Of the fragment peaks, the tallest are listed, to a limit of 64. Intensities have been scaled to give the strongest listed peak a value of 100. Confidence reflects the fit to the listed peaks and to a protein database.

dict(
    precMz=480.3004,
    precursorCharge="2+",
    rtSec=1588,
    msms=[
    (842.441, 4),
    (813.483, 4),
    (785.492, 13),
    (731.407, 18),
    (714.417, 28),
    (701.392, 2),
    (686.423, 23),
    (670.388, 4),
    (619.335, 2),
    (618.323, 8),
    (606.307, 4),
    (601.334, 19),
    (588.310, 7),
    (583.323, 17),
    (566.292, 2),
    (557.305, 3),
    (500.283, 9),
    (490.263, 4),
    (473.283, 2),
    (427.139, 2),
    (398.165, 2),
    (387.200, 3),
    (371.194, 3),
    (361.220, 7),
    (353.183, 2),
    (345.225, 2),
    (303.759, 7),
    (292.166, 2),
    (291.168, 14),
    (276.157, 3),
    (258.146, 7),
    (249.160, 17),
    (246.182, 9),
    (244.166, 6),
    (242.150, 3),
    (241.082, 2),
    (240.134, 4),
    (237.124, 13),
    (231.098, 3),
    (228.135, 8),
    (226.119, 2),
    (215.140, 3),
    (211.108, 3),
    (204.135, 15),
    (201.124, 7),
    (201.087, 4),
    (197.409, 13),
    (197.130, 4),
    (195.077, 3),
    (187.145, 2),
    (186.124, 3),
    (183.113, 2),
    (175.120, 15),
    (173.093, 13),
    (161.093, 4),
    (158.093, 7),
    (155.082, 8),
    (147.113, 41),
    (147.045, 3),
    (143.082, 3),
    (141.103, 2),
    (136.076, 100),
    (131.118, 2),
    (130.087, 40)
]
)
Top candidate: RTEITLVK, probability 0.95
Modified residues: none | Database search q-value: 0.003 | From protein: Septin 9 (SEPTIN9, A0A3Q2I0C5) | Protein positions: 197-204 | Organism: Equus caballus | Residues the ladder does not order: R1-E3
Fragment matches: y(1) at 147.113; y(1)-NH3 at 130.087; b(6) at 714.417; a(6) at 686.423; b(5) at 601.334; b(5)-H2O at 583.323; a(7) at 785.492; y(2) at 246.182; b(4) at 500.283; b(7) at 813.483; b(3) at 387.200; b(5)-H2O++ at 292.166

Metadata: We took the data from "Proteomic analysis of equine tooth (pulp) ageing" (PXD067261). The biological material was derived from Equus caballus. Sample conditions: material: dental pulp of cheek tooth; extract: guanidine hydrochloride extract. Digestion was done with trypsin. Mass spectrometer used: Q Exactive HF.